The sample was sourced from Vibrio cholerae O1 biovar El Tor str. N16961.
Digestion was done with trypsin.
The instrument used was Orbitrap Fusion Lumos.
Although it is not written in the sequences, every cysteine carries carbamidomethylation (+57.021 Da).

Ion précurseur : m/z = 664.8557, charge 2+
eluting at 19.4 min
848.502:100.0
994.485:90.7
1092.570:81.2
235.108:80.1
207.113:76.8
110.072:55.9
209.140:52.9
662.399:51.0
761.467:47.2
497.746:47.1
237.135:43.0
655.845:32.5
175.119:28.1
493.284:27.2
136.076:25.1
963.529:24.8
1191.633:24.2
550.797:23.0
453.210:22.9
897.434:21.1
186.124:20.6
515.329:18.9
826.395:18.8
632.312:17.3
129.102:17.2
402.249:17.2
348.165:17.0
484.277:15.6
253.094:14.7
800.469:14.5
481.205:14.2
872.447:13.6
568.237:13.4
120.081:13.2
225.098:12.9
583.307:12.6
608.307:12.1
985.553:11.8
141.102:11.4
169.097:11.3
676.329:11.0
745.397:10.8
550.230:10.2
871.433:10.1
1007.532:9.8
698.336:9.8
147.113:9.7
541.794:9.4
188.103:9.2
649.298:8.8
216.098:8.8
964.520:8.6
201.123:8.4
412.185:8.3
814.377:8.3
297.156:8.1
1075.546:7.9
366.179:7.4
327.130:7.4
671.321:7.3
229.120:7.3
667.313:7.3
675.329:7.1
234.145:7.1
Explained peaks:
175.12 → y1 +R
402.25 → y4 +AGV
515.33 → y5 +I
662.40 → y6 +F
761.47 → y7 +V
848.50 → y8 +S
985.55 → y9 +H
493.28 → y9^2+
550.80 → y10^2+ +D
608.31 → y11^2+ +D
229.12 → b2 +LD
481.21 → b4 +DH
568.24 → b5 +S
667.31 → b6 +V
814.38 → b7 +F
484.28 → y9-H2O^2+
541.79 → y10-H2O^2+
550.23 → b5-H2O
649.30 → b6-H2O
201.12 → a2
453.21 → a4
655.85 → precursor-H2O^2+
110.07 → Imm-H
120.08 → Imm-F
Leading candidate: LDDHSVFIAGVR (probable, 90%)
Mods: none
Precursor error: +6.3 ppm
Explained intensity: 39%
Cleavages seen: 9 of 11
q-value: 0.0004
Protein match: Outer membrane protein beta-barrel domain-containing protein (VC_A0734, Q9KLK9)
Position in protein: 137-148
Observed mass: 1327.697 Da
Probably co-isolated: SFVPAQDFTTSK (2+), giving y1 147.11, y2 234.15, b2 235.11, y5 583.31, y6 698.34, y7 826.40, y8 897.43, y9 994.49